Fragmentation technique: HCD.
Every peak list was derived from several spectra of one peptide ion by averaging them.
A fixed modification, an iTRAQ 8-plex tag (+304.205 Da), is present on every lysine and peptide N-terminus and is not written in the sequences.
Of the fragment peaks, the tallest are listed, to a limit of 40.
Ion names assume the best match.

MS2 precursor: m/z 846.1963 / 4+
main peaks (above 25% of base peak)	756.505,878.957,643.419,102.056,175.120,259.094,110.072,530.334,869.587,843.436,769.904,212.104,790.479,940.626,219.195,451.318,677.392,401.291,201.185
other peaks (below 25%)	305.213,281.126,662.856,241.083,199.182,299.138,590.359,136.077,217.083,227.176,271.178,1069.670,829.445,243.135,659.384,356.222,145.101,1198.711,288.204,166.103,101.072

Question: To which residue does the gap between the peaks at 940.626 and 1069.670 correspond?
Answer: That is a gap of 129.044, so it matches glutamate (E) (residue mass 129.043).

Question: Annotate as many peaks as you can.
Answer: 175.120 -> y1; 288.204 -> y2; 401.291 -> y3; 530.334 -> y4; 643.419 -> y5; 756.505 -> y6; 869.587 -> y7; 940.626 -> y8; 1069.670 -> y9; 1198.711 -> y10; 590.359 -> b2; 677.392 -> b3; 790.479 -> b4; 662.856 -> b10(2+); 769.904 -> b12(2+); 843.436 -> b13(2+); 878.957 -> b14(2+); 271.178 -> y2-NH3; 659.384 -> b3-H2O; 199.182 -> internal II-CO; 212.104 -> internal PN; 217.083 -> internal SE; 227.176 -> internal II; 241.083 -> internal EE-H2O; 243.135 -> internal LE; 259.094 -> internal EE; 281.126 -> internal PNS-H2O; 299.138 -> internal PNS; 356.222 -> internal ILE; 102.056 -> imm. E; 110.072 -> imm. H; 305.213 -> intact tag

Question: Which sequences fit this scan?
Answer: WVSLPGEGGHVDFAPNSEEEAIILEILR [99%]

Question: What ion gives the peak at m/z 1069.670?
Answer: The signal at m/z 1069.670 corresponds to y9, namely the last 9 residues (EAIILEILR), charge 1+.

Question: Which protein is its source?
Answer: Glucokinase (glk, P0A6V8), residues 151 to 178.

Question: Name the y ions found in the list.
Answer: y1, y2, y3, y4, y5, y6, y7, y8, y9 and y10.

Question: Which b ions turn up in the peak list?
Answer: b2, b3, b4, b10, b12, b13 and b14.